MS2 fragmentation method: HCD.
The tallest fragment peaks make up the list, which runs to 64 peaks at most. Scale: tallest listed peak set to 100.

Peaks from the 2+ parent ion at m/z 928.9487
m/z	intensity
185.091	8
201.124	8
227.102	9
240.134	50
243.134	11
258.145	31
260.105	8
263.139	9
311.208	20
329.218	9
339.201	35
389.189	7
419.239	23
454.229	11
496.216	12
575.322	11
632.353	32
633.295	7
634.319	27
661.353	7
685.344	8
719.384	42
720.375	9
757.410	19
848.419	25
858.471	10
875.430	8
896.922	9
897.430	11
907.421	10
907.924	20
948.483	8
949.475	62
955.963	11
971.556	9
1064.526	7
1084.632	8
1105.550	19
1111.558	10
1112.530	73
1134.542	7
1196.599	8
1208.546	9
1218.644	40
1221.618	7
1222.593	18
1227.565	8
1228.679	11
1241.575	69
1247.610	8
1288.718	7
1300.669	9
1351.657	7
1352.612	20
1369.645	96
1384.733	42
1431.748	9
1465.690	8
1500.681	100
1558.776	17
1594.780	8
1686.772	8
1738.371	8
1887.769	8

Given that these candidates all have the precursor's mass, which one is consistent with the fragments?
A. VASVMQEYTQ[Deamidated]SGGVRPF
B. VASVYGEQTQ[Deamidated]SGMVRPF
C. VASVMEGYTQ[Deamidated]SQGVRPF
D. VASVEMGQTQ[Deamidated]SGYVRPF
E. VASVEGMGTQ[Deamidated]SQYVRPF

A, peptide VASVMQEYTQ[Deamidated]SGGVRPF. Series b and y, matched ions: 14 for A, 7 for B, 8 for C, 6 for D and 6 for E.

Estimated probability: 0.99
Matched peaks:
mz,ion
240.134,b3-H2O
258.145,b3
260.105,internal MQ
263.139,y2
339.201,b4-H2O
419.239,y3
575.322,y5
632.353,y6
719.384,y7
848.419,y8
949.475,y9
1112.530,y10
1241.575,y11
1352.612,y12-NH3
1369.645,y12
1500.681,y13
1594.780,b15
1686.772,y15